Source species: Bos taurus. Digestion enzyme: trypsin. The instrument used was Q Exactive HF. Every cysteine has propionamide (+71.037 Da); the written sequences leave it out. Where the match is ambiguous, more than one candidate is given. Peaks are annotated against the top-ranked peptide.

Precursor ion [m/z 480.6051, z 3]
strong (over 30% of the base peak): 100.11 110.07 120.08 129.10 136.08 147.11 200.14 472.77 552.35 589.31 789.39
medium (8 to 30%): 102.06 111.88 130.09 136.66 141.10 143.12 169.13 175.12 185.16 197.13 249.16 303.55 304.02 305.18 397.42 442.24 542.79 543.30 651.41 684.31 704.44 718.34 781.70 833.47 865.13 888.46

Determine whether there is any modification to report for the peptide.
No modification to report.

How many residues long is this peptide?
Length: 13 residues.

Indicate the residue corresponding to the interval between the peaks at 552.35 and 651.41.
Subtraction gives 99.06, which matches the residue mass of valine (V) (99.07).

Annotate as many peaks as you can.
ion	m/z
y1 +K	147.11
y3 +GT	305.18
y4 +H	442.24
y5 +F	589.31
y6 +E	718.34
y7 +A	789.39
y8 +V	888.46
y10^2 +PV	542.79
b5	552.35
b6 +V	651.41
y1-18	129.10
y1-17	130.09
b7-18	704.44
a2	200.14
int(PV-28)	169.13
int(PV)	197.13
Imm-E	102.06
Imm-H	110.07
Imm-F	120.08
y10^2+i	543.30

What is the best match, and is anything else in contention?
1) NLKPVVAEFHGTK | 0.99

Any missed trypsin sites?
None.

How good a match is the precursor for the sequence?
The calculated m/z is 480.6050, so the error is +0.2 ppm.

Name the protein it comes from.
Serotransferrin (TF, Q29443), residues 94 to 106.

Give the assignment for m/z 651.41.
The annotation at m/z 651.41 is b6, which stands for the first 6 residues (NLKPVV), charge 1+.